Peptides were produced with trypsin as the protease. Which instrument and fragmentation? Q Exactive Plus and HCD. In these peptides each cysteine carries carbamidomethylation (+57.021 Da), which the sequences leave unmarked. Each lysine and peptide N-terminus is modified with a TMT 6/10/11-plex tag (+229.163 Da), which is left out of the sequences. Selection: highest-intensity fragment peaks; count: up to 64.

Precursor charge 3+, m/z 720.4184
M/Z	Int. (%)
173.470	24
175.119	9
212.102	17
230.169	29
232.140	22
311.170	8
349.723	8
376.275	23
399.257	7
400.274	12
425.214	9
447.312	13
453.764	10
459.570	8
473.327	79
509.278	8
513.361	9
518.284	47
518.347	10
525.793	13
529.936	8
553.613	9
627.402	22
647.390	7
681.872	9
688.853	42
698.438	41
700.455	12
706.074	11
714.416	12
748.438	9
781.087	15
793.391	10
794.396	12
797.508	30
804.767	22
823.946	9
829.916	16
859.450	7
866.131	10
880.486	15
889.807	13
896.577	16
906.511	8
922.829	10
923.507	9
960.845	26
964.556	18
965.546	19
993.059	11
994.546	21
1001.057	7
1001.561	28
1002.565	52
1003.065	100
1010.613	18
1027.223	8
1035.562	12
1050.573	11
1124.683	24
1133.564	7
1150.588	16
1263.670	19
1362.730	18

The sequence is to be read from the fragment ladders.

Precursor m/z = 720.4184, charge = 3+, neutral mass = 2158.233 Da.

Starting from water plus a proton (19.018), the y series reads from the C-terminus:
y1 175.119: +156.101 = R
y2 232.140: +57.021 = G
y 906.511: +674.371 = a gap, left open
y 1035.562: +129.051 = E
y 1150.588: +115.026 = D
y 1263.670: +113.082 = L/I
y 1362.730: +99.060 = V
Remaining mass between the last y ion and MH+: 796.51 = a gap, left open

The b ions, taken from the N-terminus, build up from a proton (1.007):
b2 400.274: +399.267 = a gap that fits A + V, or G + L/I, after taking off the terminal +229.16 (order open)
b3 513.361: +113.087 = L/I
b4 627.402: +114.041 = N
b5 698.438: +71.036 = A
b6 797.508: +99.070 = V
b7 896.577: +99.069 = V
b9 1124.683: +228.106 = a gap that fits D + L/I, or E + V, or M + P (order open)

Result: {399.267}LNAVVLDE{674.371}GR, incomplete where a mass is shown. Leu and Ile weigh the same, so both are written L.

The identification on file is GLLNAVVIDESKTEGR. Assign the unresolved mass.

(+229.16)-GL accounts for the 399.267 gap (calc. 399.268).
SK(+229.16)TE accounts for the 674.371 gap (calc. 674.380).
The whole peptide comes to 2158.236 Da, against 2158.233 measured.

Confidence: 0.99
Assigned peaks: {"y1+": 175.12, "intact tag": 230.17, "y2+": 232.14, "b2+": 400.27, "y6++": 453.76, "y7-H2O++": 509.28, "b3+": 513.36, "y7++": 518.28, "b4+": 627.40, "y10++": 681.87, "b5+": 698.44, "parent-H2O+++": 714.42, "b6+": 797.51, "y13++": 823.95, "y14++": 880.49, "b7+": 896.58, "y6+": 906.51, "b14++": 964.56, "b15++": 993.06, "y7+": 1035.56, "b9+": 1124.68, "y8-NH3+": 1133.56, "y8+": 1150.59, "y9+": 1263.67, "y10+": 1362.73}